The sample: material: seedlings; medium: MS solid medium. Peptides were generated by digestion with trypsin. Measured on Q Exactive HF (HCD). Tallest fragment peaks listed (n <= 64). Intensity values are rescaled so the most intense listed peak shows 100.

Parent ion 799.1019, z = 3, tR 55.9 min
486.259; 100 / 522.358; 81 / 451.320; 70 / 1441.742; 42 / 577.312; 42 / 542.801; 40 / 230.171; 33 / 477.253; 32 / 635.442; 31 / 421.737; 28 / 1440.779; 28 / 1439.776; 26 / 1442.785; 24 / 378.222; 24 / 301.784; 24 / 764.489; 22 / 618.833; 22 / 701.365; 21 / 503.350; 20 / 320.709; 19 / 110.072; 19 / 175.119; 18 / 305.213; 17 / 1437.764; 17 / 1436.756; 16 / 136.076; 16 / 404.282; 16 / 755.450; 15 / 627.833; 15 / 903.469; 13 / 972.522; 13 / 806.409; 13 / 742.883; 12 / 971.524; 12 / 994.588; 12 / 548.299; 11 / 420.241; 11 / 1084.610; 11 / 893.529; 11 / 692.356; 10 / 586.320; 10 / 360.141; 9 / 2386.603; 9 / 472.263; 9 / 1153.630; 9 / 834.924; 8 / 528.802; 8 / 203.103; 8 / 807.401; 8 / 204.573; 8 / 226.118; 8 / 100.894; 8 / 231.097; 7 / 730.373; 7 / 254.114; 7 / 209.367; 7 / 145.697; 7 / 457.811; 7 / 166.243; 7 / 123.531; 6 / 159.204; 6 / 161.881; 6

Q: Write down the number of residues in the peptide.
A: Number of residues: 16.

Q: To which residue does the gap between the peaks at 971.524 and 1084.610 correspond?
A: The match is leucine or isoleucine (L/I): gap 113.086, residue mass 113.084.

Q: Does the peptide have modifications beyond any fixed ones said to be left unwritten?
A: Yes - a TMTpro tag on the N-terminus and a TMTpro tag on K16.

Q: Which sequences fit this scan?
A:
#1 [TMTpro]-VVHDSELSTETEEIAK[TMTpro] - 99%

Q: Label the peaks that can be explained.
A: 110.072 [H immonium], 203.103 [internal-TE-CO], 231.097 [internal-TE], 305.213 [cleaved tag], 320.709 [b3++], 360.141 [internal-ETE], 378.222 [b4++], 404.282 [b1], 421.737 [b5++], 451.320 [y1], 477.253 [b6-H2O++], 486.259 [b6++], 503.350 [b2], 522.358 [y2], 542.801 [b7++], 577.312 [b8-H2O++], 586.320 [b8++], 627.833 [b9-H2O++], 635.442 [y3], 692.356 [b10-H2O++], 701.365 [b10++], 742.883 [b11-H2O++], 755.450 [b4], 764.489 [y4], 807.401 [b12-H2O++], 893.529 [y5], 971.524 [b6], 972.522 [b6 13C], 994.588 [y6], 1084.610 [b7], 1153.630 [b8-H2O]

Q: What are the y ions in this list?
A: y1, y2, y3, y4, y5 and y6.